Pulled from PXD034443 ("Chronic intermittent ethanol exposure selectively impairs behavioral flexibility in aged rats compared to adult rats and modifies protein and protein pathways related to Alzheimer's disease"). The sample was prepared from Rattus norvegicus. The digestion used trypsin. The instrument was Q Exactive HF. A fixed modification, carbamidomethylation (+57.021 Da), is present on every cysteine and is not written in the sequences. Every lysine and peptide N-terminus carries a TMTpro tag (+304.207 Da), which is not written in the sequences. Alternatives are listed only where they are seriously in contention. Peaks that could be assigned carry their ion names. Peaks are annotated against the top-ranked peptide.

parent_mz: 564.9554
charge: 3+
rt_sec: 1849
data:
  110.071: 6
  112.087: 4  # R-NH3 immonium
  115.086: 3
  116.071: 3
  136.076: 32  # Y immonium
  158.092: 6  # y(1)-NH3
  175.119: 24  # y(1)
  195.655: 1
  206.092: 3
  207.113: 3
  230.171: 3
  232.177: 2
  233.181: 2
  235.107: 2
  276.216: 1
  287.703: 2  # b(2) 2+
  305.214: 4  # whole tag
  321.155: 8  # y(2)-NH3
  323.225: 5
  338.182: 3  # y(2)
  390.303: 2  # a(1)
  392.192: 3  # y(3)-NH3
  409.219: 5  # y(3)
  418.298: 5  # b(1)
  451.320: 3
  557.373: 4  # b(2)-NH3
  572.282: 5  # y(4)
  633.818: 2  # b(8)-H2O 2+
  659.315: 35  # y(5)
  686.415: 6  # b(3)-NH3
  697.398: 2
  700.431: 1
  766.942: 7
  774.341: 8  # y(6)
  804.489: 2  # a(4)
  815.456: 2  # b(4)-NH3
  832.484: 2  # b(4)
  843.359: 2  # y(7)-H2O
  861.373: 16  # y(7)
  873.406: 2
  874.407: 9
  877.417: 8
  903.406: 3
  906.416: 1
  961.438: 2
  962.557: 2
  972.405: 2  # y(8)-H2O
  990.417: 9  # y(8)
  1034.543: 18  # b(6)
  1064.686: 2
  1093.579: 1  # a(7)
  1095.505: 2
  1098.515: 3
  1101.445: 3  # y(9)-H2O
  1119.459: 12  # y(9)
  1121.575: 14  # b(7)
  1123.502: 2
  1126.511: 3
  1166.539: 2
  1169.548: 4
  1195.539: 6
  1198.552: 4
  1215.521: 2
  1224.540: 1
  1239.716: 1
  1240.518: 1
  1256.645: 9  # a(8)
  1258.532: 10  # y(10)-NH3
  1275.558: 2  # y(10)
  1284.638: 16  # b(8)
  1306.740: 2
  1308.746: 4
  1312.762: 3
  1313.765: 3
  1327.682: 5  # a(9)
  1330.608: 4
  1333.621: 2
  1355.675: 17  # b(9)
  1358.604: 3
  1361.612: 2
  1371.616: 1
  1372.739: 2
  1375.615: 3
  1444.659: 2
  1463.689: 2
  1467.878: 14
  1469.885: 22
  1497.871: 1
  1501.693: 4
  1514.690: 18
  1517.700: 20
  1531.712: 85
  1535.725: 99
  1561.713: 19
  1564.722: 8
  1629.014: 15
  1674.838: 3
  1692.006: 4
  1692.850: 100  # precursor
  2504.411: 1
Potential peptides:
- IREESDSYAYR: 99%
Formula: C67[13C]7H114N18[15N]2O25; Monoisotopic mass: 1691.8440 Da; Precursor mass error: +0.2 ppm; Cleavages seen: 10 of 10; Residues the ladder does not order: none